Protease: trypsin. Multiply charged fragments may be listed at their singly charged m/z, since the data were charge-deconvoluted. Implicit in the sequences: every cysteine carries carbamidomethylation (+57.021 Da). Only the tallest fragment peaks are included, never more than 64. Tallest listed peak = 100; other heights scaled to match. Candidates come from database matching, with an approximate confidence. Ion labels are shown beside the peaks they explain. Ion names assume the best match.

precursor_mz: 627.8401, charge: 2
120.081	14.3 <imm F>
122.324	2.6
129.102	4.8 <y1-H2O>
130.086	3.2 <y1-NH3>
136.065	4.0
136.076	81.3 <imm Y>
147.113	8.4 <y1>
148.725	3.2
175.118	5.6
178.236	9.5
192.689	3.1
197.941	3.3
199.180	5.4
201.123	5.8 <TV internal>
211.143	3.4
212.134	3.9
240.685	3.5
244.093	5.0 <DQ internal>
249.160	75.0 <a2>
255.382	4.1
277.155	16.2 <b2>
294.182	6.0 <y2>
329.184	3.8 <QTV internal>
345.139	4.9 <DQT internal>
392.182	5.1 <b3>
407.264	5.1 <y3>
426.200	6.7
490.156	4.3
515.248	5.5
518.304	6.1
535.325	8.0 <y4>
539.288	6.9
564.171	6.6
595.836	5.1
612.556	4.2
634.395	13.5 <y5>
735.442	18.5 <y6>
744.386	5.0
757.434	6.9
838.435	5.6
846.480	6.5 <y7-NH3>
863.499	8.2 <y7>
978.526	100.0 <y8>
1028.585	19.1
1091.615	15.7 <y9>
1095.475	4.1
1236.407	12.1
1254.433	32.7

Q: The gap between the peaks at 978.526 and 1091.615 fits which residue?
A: That is a gap of 113.089, so it matches leucine or isoleucine (L/I) (residue mass 113.084).

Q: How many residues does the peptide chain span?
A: It contains 10 residues.

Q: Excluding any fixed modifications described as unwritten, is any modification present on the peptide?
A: No, there is none to report.

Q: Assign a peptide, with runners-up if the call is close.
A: YLDQTVQLFK, high

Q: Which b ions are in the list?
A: b2 and b3.

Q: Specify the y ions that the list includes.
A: y1, y2, y3, y4, y5, y6, y7, y8 and y9.